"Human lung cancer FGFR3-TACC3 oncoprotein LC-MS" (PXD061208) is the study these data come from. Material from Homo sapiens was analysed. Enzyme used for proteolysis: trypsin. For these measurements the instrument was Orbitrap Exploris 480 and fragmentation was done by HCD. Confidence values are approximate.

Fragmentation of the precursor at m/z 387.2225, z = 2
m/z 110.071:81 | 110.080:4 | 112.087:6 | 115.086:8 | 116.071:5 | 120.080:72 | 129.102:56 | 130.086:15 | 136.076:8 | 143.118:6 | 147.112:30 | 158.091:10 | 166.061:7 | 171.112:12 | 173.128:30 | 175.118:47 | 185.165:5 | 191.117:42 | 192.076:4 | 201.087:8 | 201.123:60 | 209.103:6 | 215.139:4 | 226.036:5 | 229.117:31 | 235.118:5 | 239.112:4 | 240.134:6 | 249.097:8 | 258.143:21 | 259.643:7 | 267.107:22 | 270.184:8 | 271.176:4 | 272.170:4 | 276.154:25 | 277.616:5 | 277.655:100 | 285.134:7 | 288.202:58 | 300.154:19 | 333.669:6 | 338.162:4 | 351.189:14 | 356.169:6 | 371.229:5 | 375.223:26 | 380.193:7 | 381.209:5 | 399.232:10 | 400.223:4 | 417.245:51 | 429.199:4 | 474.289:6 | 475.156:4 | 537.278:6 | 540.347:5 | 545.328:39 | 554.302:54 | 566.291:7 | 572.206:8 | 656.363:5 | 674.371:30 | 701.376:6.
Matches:
1. VEAVVEK, probability 99%
PTMs: none; Formula: C34H60N8O12; Theoretical neutral mass: 772.4331 Da; Error: -3.4 ppm; Bond coverage: 6 of 6; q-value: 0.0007; Measured neutral mass: 772.430 Da
Interpreted peaks:
m/z 110.071:81 "unassigned" | 110.080:4 "unassigned" | 112.087:6 "unassigned" | 115.086:8 "unassigned" | 116.071:5 "unassigned" | 120.080:72 "unassigned" | 129.102:56 "y1-H2O" | 130.086:15 "y1-NH3" | 136.076:8 "unassigned" | 143.118:6 "unassigned" | 147.112:30 "y1" | 158.091:10 "unassigned" | 166.061:7 "unassigned" | 171.112:12 "unassigned" | 173.128:30 "unassigned" | 175.118:47 "unassigned" | 185.165:5 "unassigned" | 191.117:42 "unassigned" | 192.076:4 "unassigned" | 201.087:8 "unassigned" | 201.123:60 "a2" | 209.103:6 "unassigned" | 215.139:4 "unassigned" | 226.036:5 "unassigned" | 229.117:31 "b2" | 235.118:5 "unassigned" | 239.112:4 "unassigned" | 240.134:6 "unassigned" | 249.097:8 "unassigned" | 258.143:21 "y2-H2O" | 259.643:7 "unassigned" | 267.107:22 "unassigned" | 270.184:8 "unassigned" | 271.176:4 "unassigned" | 272.170:4 "unassigned" | 276.154:25 "y2" | 277.616:5 "unassigned" | 277.655:100 "unassigned" | 285.134:7 "unassigned" | 288.202:58 "unassigned" | 300.154:19 "b3" | 333.669:6 "unassigned" | 338.162:4 "unassigned" | 351.189:14 "unassigned" | 356.169:6 "unassigned" | 371.229:5 "unassigned" | 375.223:26 "y3" | 380.193:7 "unassigned" | 381.209:5 "b4-H2O" | 399.232:10 "unassigned" | 400.223:4 "unassigned" | 417.245:51 "unassigned" | 429.199:4 "unassigned" | 474.289:6 "y4" | 475.156:4 "unassigned" | 537.278:6 "unassigned" | 540.347:5 "unassigned" | 545.328:39 "y5" | 554.302:54 "unassigned" | 566.291:7 "unassigned" | 572.206:8 "unassigned" | 656.363:5 "y6-H2O" | 674.371:30 "y6" | 701.376:6 "unassigned".